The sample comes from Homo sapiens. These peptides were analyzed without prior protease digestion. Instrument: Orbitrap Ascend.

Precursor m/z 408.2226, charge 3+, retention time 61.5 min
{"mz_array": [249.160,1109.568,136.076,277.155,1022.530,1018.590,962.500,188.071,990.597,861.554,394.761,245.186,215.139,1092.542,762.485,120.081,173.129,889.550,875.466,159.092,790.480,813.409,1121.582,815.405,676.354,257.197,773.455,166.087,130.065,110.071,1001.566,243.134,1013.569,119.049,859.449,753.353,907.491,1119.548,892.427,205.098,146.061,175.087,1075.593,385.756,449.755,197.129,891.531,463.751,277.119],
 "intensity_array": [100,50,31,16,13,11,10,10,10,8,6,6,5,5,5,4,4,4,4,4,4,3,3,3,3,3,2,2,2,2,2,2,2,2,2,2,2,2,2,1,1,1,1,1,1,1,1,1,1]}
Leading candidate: LSLRMYHRF, 98%
Calculated monoisotopic mass: 1221.6441 Da | Precursor mass error: +1.5 ppm | Matched intensity: 32% | Bonds covered: 4 of 8 | Source protein: Probable ATP-dependent RNA helicase DDX60 (DDX60, Q8IY21)
Peak assignments: 166.087 y1 +F, 753.353 y5, 1022.530 y7 +LR, 1109.568 y8 +S, 892.427 y6-NH3, 1092.542 y8-NH3, 173.129 a2, 110.071 imm(H), 120.081 imm(F), 136.076 imm(Y)